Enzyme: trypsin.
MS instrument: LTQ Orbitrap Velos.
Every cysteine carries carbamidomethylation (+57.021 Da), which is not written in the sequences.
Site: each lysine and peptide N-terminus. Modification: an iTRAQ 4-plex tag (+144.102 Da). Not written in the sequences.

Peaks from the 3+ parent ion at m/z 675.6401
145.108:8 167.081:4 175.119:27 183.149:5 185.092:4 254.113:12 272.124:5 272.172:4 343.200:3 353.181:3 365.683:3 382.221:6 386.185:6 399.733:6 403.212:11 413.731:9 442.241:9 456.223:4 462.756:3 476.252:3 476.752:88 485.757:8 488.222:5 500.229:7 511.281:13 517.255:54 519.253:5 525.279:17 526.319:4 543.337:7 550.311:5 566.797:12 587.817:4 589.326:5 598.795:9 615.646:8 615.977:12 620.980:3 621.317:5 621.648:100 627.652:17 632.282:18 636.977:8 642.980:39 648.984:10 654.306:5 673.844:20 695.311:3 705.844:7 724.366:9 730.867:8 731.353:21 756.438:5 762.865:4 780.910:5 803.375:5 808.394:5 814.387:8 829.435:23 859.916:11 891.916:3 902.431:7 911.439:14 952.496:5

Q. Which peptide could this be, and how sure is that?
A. IERPGEGS[+79.9663]PM[+15.9949]VDNPMR
Chance of being right: 0.99

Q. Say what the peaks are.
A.
  145.108 cleaved tag
  175.119 y1
  272.172 b3++
  386.185 y3-NH3
  403.212 y3
  413.731 b6++
  442.241 b7++
  456.223 y8-CH4SO++
  476.752 b8-H3PO4++
  488.222 y8++
  500.229 y4-NH3
  517.255 y4
  525.279 b9-H3PO4++
  543.337 b3
  598.795 b10-H3PO4++
  632.282 y5
  642.980 p-H3PO4+++
  654.306 p-CH4SO+++
  705.844 b12-H3PO4++
  731.353 y6
  762.865 b13-H3PO4++
  814.387 y7-CH4SO
  911.439 y8-CH4SO
  952.496 b8-H3PO4

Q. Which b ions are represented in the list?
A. b3, b6 and b7.